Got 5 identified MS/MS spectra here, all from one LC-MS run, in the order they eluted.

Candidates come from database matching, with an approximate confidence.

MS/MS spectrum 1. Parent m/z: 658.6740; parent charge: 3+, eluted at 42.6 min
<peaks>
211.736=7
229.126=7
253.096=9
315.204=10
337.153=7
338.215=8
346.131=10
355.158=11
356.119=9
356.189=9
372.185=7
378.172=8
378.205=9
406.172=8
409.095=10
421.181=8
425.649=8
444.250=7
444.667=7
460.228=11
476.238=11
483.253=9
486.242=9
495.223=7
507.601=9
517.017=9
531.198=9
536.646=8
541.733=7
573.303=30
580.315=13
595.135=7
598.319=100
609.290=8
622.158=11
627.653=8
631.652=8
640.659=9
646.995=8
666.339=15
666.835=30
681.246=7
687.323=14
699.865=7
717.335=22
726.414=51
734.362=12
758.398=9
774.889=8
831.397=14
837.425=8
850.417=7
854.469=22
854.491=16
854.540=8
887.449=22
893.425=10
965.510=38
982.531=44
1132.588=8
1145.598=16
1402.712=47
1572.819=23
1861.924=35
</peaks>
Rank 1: ISSNGLAWYQQKPGEAPK
Confidence in the match: very high, 99%
Explained intensity: 49%
Precursor neutral mass: 1973.000 Da
Assigned peaks:
* 598.32 = y6
* 726.41 = y7
* 1402.71 = y12
* 982.53 = y9
* 965.51 = y9-NH3
* 573.30 = y10++
* 1572.82 = y14
* 887.45 = y16++
* 854.47 = y8
* 1145.60 = y10
* 666.34 = y11++
* 580.32 = y6-H2O
* 315.20 = y3
* 483.25 = y5-H2O
* 758.40 = y13++
* 444.25 = y4
* 372.19 = int(SNGL)

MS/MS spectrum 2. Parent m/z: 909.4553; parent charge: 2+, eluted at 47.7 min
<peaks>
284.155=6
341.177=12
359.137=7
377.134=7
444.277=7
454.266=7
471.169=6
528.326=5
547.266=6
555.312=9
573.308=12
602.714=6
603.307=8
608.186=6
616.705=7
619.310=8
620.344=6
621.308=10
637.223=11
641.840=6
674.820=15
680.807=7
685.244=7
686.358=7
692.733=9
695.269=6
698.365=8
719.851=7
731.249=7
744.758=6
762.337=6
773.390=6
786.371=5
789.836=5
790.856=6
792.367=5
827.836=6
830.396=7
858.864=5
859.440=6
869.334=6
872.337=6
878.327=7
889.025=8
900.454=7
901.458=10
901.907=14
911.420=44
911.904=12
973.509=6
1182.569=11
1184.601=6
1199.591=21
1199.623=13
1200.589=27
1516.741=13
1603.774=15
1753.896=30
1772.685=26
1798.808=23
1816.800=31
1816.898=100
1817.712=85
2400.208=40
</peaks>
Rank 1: TLSGLM[Oxidation]PETVQVQENR
Confidence in the match: high, 90%
Explained intensity: 17%
Precursor neutral mass: 1816.896 Da
Assigned peaks:
* 1200.59 = y10 isotope
* 1199.59 = y10
* 1603.77 = y14
* 1516.74 = y13
* 341.18 = b4-H2O
* 1182.57 = y10-NH3
* 555.31 = b6-CH4SO
* 619.31 = b6
* 900.45 = prec-H2O++
* 454.27 = b5-H2O
* 973.51 = y8
* 773.39 = y6

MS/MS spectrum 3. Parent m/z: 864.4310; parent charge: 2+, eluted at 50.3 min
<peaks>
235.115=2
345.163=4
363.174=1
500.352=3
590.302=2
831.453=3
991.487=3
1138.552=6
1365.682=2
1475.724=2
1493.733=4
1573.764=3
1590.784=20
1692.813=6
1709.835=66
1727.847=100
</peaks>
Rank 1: HPQQVFC[Carbamidomethyl]ESDIVIR
Confidence in the match: very high, 99%
Explained intensity: 68%
Precursor neutral mass: 1726.847 Da
Assigned peaks:
* 1727.85 = prec
* 1590.78 = y13
* 1138.55 = y9
* 1493.73 = y12
* 345.16 = b3-H2O
* 500.35 = y4
* 831.45 = y7
* 991.49 = y8
* 1573.76 = y13-NH3
* 235.12 = b2
* 1365.68 = y11
* 1475.72 = y12-H2O
* 590.30 = b5
* 363.17 = b3

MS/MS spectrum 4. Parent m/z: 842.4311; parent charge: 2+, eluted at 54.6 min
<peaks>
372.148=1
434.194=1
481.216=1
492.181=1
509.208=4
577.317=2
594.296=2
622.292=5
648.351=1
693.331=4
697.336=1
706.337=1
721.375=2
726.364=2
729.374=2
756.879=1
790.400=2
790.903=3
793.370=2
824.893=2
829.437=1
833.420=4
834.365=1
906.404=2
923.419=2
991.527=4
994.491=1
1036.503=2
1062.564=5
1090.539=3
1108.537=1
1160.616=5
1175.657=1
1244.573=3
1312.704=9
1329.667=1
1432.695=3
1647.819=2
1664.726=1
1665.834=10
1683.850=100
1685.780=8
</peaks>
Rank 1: NQEHLATELAELTSK
Confidence in the match: very high, 99%
Explained intensity: 73%
Precursor neutral mass: 1682.848 Da
Assigned peaks:
* 1683.85 = prec
* 1312.70 = y12
* 622.29 = b5
* 1062.56 = y10
* 509.21 = b4
* 833.42 = prec-H2O++
* 693.33 = b6
* 991.53 = y9
* 1432.70 = b13-H2O
* 594.30 = a5
* 923.42 = b8
* 1036.50 = b9
* 577.32 = y5
* 721.38 = y13++
* 372.15 = b3
* 648.35 = y6
* 481.22 = a4
* 1175.66 = y11
* 492.18 = b4-NH3

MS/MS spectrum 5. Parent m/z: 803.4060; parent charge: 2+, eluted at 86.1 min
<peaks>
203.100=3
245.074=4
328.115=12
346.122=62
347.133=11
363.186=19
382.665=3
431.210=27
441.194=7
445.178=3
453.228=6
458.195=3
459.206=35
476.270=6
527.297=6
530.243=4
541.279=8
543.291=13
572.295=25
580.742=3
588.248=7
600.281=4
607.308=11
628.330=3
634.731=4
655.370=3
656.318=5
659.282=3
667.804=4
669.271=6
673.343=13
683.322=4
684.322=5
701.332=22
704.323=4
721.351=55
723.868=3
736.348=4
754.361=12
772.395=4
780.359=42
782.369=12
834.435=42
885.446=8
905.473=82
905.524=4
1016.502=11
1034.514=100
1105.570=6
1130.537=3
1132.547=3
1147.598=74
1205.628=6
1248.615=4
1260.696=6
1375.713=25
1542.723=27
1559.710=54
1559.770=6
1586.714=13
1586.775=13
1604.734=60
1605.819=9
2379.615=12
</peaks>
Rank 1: TEDILEAINMISEK
Confidence in the match: very high, 99%
Explained intensity: 62%
Precursor neutral mass: 1604.797 Da
Assigned peaks:
* 1034.51 = y9
* 905.47 = y8
* 1147.60 = y10
* 346.12 = b3
* 721.35 = y6
* 834.44 = y7
* 459.21 = b4
* 431.21 = a4
* 572.30 = b5
* 1375.71 = y12
* 701.33 = b6
* 363.19 = y3
* 754.36 = b7-H2O
* 328.12 = b3-H2O
* 1016.50 = y9-H2O
* 607.31 = y5
* 885.45 = b8
* 441.19 = b4-H2O
* 476.27 = y4
* 704.32 = y6-NH3
* 683.32 = b6-H2O
* 245.07 = int(ED)
* 203.10 = a2
* 1130.54 = b10

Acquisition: Digest: trypsin. The peptides were measured on timsTOF Pro.